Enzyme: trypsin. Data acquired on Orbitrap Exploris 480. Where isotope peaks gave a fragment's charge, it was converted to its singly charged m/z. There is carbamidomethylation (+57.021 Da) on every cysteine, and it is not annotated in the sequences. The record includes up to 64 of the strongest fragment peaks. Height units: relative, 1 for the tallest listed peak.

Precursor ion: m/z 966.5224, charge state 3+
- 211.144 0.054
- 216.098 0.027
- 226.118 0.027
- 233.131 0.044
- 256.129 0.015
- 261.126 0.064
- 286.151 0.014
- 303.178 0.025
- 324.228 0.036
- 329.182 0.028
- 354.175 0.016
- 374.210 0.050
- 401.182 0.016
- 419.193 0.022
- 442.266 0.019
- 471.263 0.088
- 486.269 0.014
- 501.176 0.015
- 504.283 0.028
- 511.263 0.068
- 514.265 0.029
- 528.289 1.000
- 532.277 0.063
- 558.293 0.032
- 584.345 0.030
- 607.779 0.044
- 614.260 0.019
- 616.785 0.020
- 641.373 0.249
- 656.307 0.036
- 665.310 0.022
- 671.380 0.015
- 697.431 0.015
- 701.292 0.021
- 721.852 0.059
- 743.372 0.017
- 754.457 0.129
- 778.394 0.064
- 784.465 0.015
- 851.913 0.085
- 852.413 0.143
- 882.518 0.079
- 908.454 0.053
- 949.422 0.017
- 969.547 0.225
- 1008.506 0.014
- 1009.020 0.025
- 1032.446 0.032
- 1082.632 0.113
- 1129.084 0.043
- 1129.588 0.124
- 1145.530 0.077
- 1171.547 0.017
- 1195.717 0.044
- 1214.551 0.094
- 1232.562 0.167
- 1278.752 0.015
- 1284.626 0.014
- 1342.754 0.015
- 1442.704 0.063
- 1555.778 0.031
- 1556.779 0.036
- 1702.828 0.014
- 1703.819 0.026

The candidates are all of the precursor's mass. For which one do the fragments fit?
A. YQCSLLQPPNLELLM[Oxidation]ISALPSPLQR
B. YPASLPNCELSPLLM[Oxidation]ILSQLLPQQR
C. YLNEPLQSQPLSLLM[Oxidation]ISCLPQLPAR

The answer is B, YPASLPNCELSPLLM[Oxidation]ILSQLLPQQR.

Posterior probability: 85%
Fragment ions: y2 +QR at 303.178 | y4 +PQ at 528.289 | y5 +L at 641.373 | y6 +L at 754.457 | y7 +Q at 882.518 | y8 +S at 969.547 | y9 +L at 1082.632 | y10 +I at 1195.717 | y11 +M[Oxidation] at 1342.754 | b2 +YP at 261.126 | b4 +AS at 419.193 | b5 +L at 532.277 | b7 +PN at 743.372 | b9 +CE at 1032.446 | b10 +L at 1145.530 | b11 +S at 1232.562 | b13 +PL at 1442.704 | b14 +L at 1555.778 | b15 +M[Oxidation] at 1702.828 | y2-NH3 at 286.151 | y4-NH3 at 511.263 | y11-CH4SO at 1278.752 | b4-H2O at 401.182 | b5-H2O at 514.265 | b11-H2O at 1214.551 | a2 at 233.131 | a5 at 504.283 | internal LP at 211.144 | internal SQ at 216.098 | internal PQ at 226.118 | internal PAS at 256.129 | internal PLL at 324.228 | internal LSQ at 329.182 | internal PQQ at 354.175 | internal LLM[Oxidation] at 374.210 | internal ILSQ at 442.266 | internal PLLM[Oxidation] at 471.263 | internal PNCE at 501.176 | internal PLLM[Oxidation]I at 584.345 | internal PNCEL at 614.260 | internal PLLM[Oxidation]IL at 697.431 | internal PNCELS at 701.292 | b14 iso1 at 1556.779 | b15 iso1 at 1703.819